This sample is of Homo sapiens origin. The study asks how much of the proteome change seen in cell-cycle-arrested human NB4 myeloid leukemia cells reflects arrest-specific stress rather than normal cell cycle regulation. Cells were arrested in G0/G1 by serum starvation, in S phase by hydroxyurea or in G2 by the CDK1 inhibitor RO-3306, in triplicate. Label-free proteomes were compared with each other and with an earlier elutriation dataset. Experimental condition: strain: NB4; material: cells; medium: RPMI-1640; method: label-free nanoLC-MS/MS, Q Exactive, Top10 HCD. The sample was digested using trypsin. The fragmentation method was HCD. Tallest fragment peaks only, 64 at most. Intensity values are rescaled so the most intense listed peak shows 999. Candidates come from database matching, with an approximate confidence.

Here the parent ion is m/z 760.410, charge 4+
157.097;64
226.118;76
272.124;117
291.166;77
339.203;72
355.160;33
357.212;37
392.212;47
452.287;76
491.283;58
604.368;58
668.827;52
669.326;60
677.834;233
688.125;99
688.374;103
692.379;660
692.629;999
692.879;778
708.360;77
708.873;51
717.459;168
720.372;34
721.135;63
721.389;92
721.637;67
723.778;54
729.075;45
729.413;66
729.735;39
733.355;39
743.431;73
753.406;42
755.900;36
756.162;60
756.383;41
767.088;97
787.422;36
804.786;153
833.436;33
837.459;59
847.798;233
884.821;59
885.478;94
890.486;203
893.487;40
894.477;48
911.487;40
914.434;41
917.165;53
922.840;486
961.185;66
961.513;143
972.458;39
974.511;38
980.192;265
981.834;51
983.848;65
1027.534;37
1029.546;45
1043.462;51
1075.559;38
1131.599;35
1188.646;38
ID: VGDPQELNGITRALC[Carbamidomethyl]ATRQEPLLIGSTK isolated at M+1
How sure: 0.90
Modifications: carbamidomethylation on C15
Share of listed intensity explained: 65%
Cleavages seen: 10 of 27
Protein match: Fatty acid synthase (FASN, P49327)
Protein positions: 299-326
Taxon: Homo sapiens
Fragment ions:
157.097;64 [b2]
226.118;76 [unassigned]
272.124;117 [b3]
291.166;77 [unassigned]
339.203;72 [unassigned]
355.160;33 [int(PQE)]
357.212;37 [unassigned]
392.212;47 [y4]
452.287;76 [unassigned]
491.283;58 [unassigned]
604.368;58 [unassigned]
668.827;52 [unassigned]
669.326;60 [unassigned]
677.834;233 [unassigned]
688.125;99 [unassigned]
688.374;103 [unassigned]
692.379;660 [y25^4]
692.629;999 [y25^4 M+1]
692.879;778 [y25^4 M+2]
708.360;77 [unassigned]
708.873;51 [unassigned]
717.459;168 [unassigned]
720.372;34 [unassigned]
721.135;63 [y26^4]
721.389;92 [y26^4 M+1]
721.637;67 [y26^4 M+2]
723.778;54 [unassigned]
729.075;45 [y20^3]
729.413;66 [y20^3 M+1]
729.735;39 [unassigned]
733.355;39 [unassigned]
743.431;73 [unassigned]
753.406;42 [unassigned]
755.900;36 [parent-NH3^4]
756.162;60 [unassigned]
756.383;41 [unassigned]
767.088;97 [y21^3]
787.422;36 [y14^2]
804.786;153 [y22^3]
833.436;33 [unassigned]
837.459;59 [unassigned]
847.798;233 [y23^3]
884.821;59 [unassigned]
885.478;94 [unassigned]
890.486;203 [y24^3]
893.487;40 [unassigned]
894.477;48 [unassigned]
911.487;40 [unassigned]
914.434;41 [unassigned]
917.165;53 [unassigned]
922.840;486 [y25^3]
961.185;66 [y26^3]
961.513;143 [y26^3 M+1]
972.458;39 [unassigned]
974.511;38 [unassigned]
980.192;265 [y27^3]
981.834;51 [unassigned]
983.848;65 [unassigned]
1027.534;37 [unassigned]
1029.546;45 [unassigned]
1043.462;51 [unassigned]
1075.559;38 [unassigned]
1131.599;35 [unassigned]
1188.646;38 [unassigned]